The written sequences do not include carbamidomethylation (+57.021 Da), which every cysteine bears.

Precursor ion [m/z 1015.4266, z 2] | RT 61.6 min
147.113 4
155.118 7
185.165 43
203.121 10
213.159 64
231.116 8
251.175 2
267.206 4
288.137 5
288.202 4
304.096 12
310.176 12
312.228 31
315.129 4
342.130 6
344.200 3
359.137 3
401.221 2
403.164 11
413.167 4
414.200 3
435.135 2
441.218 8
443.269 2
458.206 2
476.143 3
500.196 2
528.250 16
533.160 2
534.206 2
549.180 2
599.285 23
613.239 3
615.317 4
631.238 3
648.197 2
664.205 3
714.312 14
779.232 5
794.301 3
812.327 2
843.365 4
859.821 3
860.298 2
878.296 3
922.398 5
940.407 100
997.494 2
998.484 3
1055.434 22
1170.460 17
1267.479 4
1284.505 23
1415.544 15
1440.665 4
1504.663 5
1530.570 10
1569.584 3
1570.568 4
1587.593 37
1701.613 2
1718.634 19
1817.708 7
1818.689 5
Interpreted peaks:
| m/z | ion |
|---|---|
| 147.113 | y1 |
| 310.176 | y2 |
| 441.218 | y3 |
| 528.250 | y4 |
| 599.285 | y5 |
| 714.312 | y6 |
| 940.407 | y8 |
| 1055.434 | y9 |
| 1170.460 | y10 |
| 1284.505 | y11 |
| 1415.544 | y12 |
| 1530.570 | y13 |
| 1587.593 | y14 |
| 794.301 | y14++ |
| 1718.634 | y15 |
| 859.821 | y15++ |
| 1817.708 | y16 |
| 213.159 | b2 |
| 312.228 | b3 |
| 443.269 | b4 |
| 615.317 | b6 |
| 922.398 | y8-H2O |
| 1267.479 | y11-NH3 |
| 1569.584 | y14-H2O |
| 1570.568 | y14-NH3 |
| 1701.613 | y15-NH3 |
| 185.165 | a2 |
| 203.121 | int(VM-CO) |
| 231.116 | int(VM) |
| 288.137 | int(VMG) |
| 304.096 | int(MGD) |
| 342.130 | int(DPE) |
| 344.200 | int(IVM) |
| 401.221 | int(IVMG) |
| 403.164 | int(VMGD) |
| 413.167 | int(PEDA) |
| 435.135 | int(MGDM) |
| 476.143 | int(DMND) |
| 500.196 | int(PEDAS) |
| 631.238 | int(PEDASM) |
Possible peptides:
- VIVMGDMNDDPEDASMYK	99%
Modified residues: none
Molecular formula: C84H132N20O32S3
Calculated mass: 2028.8479 Da
Precursor mass error: -4.5 ppm
Cleavages seen: 15 of 17
Source protein: Endonuclease/exonuclease/phosphatase family protein (PBR_1850, D8DUU7)
Neutral mass: 2028.839 Da
Residues whose order the peaks leave open: V1-I2, P11-E12

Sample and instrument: organism=Segatella baroniae B14. Protein digestion was performed with trypsin. Run on Q Exactive HF, fragmented with HCD.